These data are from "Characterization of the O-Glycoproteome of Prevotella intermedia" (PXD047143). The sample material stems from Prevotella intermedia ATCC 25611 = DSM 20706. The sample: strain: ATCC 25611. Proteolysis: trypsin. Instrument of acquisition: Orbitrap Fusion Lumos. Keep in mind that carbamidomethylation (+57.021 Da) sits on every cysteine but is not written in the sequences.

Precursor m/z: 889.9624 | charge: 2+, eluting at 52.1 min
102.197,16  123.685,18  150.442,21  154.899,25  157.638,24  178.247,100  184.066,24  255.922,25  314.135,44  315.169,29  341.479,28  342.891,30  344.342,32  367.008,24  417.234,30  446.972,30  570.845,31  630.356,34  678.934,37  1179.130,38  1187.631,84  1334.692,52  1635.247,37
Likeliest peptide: ETTLFTLDDIN[Deamidated]AVVAR, possible
Measured neutral mass: 1777.910 Da
Annotation: 1187.631 = y11, 1334.692 = y12, 314.135 = b3-H2O, 630.356 = y6